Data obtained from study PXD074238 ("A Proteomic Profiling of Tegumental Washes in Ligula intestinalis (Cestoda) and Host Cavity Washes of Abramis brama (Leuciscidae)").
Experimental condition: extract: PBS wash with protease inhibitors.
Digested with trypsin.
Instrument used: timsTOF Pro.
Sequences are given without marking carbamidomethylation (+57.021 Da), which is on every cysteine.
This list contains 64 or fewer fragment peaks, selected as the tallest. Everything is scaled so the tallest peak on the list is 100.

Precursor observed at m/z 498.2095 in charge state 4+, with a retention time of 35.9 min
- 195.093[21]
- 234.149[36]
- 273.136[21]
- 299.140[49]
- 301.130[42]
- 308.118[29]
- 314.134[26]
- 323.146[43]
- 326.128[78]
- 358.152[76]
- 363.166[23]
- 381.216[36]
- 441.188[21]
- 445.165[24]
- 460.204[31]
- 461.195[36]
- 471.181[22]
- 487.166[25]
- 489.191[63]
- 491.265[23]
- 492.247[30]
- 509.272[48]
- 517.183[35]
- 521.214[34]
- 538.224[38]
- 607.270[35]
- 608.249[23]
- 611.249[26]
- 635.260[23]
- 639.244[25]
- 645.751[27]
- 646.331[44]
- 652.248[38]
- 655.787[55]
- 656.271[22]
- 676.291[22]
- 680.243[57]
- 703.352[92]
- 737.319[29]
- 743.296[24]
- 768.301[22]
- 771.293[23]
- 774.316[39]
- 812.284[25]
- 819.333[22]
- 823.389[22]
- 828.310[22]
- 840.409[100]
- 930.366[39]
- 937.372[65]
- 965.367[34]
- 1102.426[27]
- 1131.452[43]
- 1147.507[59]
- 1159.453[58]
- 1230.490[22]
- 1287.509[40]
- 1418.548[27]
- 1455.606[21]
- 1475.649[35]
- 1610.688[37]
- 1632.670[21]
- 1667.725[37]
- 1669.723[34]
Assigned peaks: y2 at 234.149, int. GHQ at 323.146, int. MGH at 326.128, int. GHY at 358.152, int. QFS at 363.166, y3 at 381.216, int. CFH at 445.165, int. HGHQ at 460.204, int. YYC at 487.166, a4 at 489.191, y4-H2O at 491.265, y4-NH3 at 492.247, y4 at 509.272, b4 at 517.183, int. GHYY at 521.214, y5 at 646.331, y10++ at 655.787, b5 at 680.243, y6 at 703.352, y11++ at 737.319, y7-NH3 at 823.389, y7 at 840.409, y9 at 1147.507, y11-H2O at 1455.606, y12 at 1610.688, y13 at 1667.725
ID: [Formyl]-YMGHYYCFHGHQFSK - 75%; else something unlisted - 25%
Observed mass: 1988.809 Da